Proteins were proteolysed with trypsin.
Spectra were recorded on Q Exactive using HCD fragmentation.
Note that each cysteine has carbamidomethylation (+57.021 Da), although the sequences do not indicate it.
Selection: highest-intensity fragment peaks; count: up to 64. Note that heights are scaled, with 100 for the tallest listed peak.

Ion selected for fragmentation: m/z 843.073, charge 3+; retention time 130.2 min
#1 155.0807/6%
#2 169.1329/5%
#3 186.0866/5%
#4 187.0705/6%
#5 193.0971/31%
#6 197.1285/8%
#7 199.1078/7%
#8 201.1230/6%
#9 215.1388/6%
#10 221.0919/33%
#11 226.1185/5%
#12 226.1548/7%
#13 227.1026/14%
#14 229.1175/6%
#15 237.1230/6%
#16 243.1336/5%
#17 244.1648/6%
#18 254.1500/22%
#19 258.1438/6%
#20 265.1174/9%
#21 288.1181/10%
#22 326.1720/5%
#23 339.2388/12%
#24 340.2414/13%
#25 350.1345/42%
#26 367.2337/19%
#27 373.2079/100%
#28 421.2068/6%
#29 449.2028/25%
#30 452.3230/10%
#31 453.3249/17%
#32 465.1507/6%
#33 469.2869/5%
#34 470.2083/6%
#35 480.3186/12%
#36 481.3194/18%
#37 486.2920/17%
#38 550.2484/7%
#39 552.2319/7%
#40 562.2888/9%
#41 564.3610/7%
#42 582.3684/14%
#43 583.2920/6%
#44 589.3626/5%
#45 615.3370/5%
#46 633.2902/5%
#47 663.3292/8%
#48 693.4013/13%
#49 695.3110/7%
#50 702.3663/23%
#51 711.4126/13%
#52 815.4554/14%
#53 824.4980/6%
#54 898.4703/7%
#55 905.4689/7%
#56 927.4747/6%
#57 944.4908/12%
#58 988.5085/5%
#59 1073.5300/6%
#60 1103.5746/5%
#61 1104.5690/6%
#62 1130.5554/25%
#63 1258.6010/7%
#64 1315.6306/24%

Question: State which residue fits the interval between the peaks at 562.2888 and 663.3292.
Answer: Measured gap 101.0404 versus residue mass 101.0477: a match to threonine (T).

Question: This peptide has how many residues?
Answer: A total of 23 residues.

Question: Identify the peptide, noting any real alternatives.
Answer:
1) GYEVITYTADVGQGEELSEIPEK 0.99

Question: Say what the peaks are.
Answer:
| m/z | ion |
|---|---|
| 186.09 | int. GQ |
| 187.07 | int. AD |
| 193.10 | a(2) |
| 197.13 | int. IT-H2O |
| 199.11 | int. PE-CO |
| 201.12 | int. LS |
| 215.14 | int. IT |
| 221.09 | b(2) |
| 227.10 | int. PE |
| 229.12 | int. EV |
| 237.12 | int. TY-CO |
| 243.13 | int. EL |
| 258.14 | y(2)-H2O |
| 265.12 | int. TY |
| 288.12 | int. TAD |
| 350.13 | b(3) |
| 373.21 | y(3) |
| 421.21 | a(4) |
| 449.20 | b(4) |
| 486.29 | y(4) |
| 562.29 | b(5) |
| 615.34 | y(5) |
| 663.33 | b(6) |
| 702.37 | y(6) |
| 815.46 | y(7) |
| 927.47 | y(8)-NH3 |
| 944.49 | y(8) |
| 1073.53 | y(9) |
| 1130.56 | y(10) |
| 1258.60 | y(11) |
| 1315.63 | y(12) |

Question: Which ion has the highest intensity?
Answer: The peak at m/z 373.2079 is assigned to y(3), which represents the last 3 residues (PEK), charge 1+.

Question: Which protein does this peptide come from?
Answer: Argininosuccinate synthase (argG, O67213), residues 27 to 49.

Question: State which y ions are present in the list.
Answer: y3, y4, y5, y6, y7, y8, y9, y10, y11 and y12.

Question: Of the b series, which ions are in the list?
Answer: b2, b3, b4, b5 and b6.